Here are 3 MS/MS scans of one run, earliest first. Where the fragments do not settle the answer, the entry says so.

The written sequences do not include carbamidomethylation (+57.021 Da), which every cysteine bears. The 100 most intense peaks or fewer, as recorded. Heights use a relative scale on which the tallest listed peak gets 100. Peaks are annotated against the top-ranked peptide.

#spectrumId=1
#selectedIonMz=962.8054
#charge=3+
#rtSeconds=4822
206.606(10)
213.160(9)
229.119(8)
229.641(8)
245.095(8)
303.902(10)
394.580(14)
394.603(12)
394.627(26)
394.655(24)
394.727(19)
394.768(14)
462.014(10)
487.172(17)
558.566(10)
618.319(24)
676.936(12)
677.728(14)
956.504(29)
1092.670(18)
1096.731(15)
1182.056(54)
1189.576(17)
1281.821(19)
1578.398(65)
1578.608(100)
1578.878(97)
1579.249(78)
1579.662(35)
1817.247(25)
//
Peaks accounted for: no assignments
Peptide: unassigned
Observed mass: 2885.394 Da

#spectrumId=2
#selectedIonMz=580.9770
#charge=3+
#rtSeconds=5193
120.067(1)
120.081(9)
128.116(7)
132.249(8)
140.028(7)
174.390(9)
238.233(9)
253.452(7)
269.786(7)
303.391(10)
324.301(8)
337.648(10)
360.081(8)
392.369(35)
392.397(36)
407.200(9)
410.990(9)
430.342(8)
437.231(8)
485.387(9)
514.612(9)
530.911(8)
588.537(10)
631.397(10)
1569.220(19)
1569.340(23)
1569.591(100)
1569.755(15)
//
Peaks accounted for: no assignments
Peptide: unknown
Observed mass: 1739.909 Da

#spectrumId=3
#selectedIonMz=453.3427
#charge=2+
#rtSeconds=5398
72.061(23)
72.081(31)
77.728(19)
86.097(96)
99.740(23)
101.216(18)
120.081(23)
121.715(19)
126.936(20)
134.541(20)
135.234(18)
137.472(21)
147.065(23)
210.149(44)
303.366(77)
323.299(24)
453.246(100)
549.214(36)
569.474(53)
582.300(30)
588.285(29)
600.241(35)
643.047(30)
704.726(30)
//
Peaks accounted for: no assignments
Peptide: no confident match
Observed mass: 904.671 Da

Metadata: In terms of species, the sample is from Schistosoma mansoni. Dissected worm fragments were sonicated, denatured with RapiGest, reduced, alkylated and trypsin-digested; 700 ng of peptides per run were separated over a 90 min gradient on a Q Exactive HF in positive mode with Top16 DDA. Sample details: material: esophageal fragment of adult worm; time: adult, 45 days after mouse infection. Digestion enzyme: trypsin. Instrument of acquisition: Q Exactive HF.